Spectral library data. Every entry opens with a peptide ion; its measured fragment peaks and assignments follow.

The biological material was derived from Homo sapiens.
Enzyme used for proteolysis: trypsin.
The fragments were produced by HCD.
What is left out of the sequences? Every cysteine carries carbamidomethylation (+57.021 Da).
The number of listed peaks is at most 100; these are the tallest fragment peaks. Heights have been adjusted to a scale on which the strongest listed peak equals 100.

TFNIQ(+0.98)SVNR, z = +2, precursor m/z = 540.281
101.072 (7)
102.056 (3)
110.072 (5)
119.050 (3)
120.082 (23) immonium F
129.103 (10)
130.087 (5)
136.077 (89)
147.114 (9)
157.135 (4)
158.093 (3) y_1-NH3
159.077 (2)
173.129 (3)
175.120 (13) y_1
176.108 (3)
177.103 (4)
182.082 (3)
183.114 (2)
185.129 (3)
185.166 (2)
186.088 (3)
187.145 (2)
193.459 (5)
197.130 (2)
199.182 (24)
200.140 (12)
201.124 (3)
212.104 (3)
213.088 (2)
215.140 (3)
216.099 (3)
221.130 (78) a_2
227.177 (6)
228.136 (3)
229.119 (2)
231.114 (3) b_2-H2O
243.135 (2)
249.125 (21) b_2
249.161 (89)
262.120 (5)
272.137 (3) y_2-NH3
277.156 (21)
287.138 (2)
288.205 (14)
289.163 (3) y_2
289.189 (2)
318.148 (2)
330.183 (2)
335.172 (1) a_3
348.194 (3)
363.168 (13) b_3
382.210 (1)
388.232 (3) y_3
417.249 (6)
475.265 (22) y_4
499.295 (2)
516.318 (7)
554.308 (2)
586.298 (4) y_5-H2O
587.283 (2) b_5-H2O
604.308 (43) y_5
614.294 (2)
617.366 (10)
622.323 (5)
714.381 (3)
717.394 (23) y_6
727.377 (2)
731.409 (21)
751.361 (3)
768.404 (3)
784.435 (5)
785.427 (13)
802.446 (100)
813.418 (2) y_7-H2O
814.412 (11) y_7-NH3
831.437 (62) y_7
842.408 (3)
852.415 (20)
915.532 (8)
961.480 (2) y_8-NH3
965.496 (3)
978.505 (2) y_8
989.468 (3)
Reliability: 99%

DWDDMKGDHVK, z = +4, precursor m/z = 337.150
110.072 (31) immonium H
127.051 (3)
129.103 (100) y_1-H2O
130.066 (47)
130.087 (36) y_1-NH3
132.081 (28)
143.045 (26)
147.113 (41) y_1
154.065 (2)
156.078 (5)
158.060 (10)
158.084 (8)
159.092 (20) immonium W
166.062 (9)
169.076 (31)
169.134 (13)
170.060 (47)
171.077 (6)
171.092 (6)
185.056 (25)
187.087 (12)
192.124 (10) y_3 2+
197.072 (3)
197.129 (2)
199.087 (14)
203.067 (7)
203.122 (5)
209.140 (9)
210.143 (17)
211.088 (3)
219.080 (5)
221.071 (6)
222.078 (3)
223.087 (3)
225.066 (18)
228.171 (6) y_2-H2O
231.062 (7)
233.095 (5)
234.124 (12)
235.120 (6)
237.135 (14)
239.082 (18)
246.181 (28) y_2
250.470 (3)
251.151 (34)
253.094 (5)
256.109 (9)
257.093 (5)
263.114 (5)
266.145 (7)
269.144 (4) y_5-H2O 2+
272.147 (11) y_7 3+
274.119 (43) a_2
278.148 (24) y_5 2+
284.104 (16) b_2-H2O
288.184 (9)
292.105 (18)
301.152 (3) int. KGD
302.115 (10) b_2
305.198 (2)
305.992 (5)
306.193 (6)
310.116 (31) int. GDH
316.176 (5)
318.122 (7)
324.678 (9)
333.189 (5) y_6-H2O 2+
333.682 (14) y_6-NH3 2+
342.196 (15) y_6 2+
343.671 (2)
348.206 (2)
348.829 (5) y_9 3+
352.163 (5) int. DHV
354.110 (4)
377.223 (9)
381.191 (6)
382.104 (14)
383.240 (16) y_3
391.171 (8)
393.187 (3)
398.712 (5) y_7-H2O 2+
400.114 (3)
407.716 (14) y_7 2+
409.186 (14) int. GDHV
421.183 (7)
438.211 (7) int. KGDH
447.274 (5)
478.270 (6)
492.260 (2)
497.130 (20)
512.252 (12)
519.268 (5)
537.279 (24) y_5-H2O
555.290 (49) y_5
565.305 (3)
569.254 (6)
668.316 (5)
683.382 (13) y_6
684.277 (5)
799.303 (3)
Reliability: 99%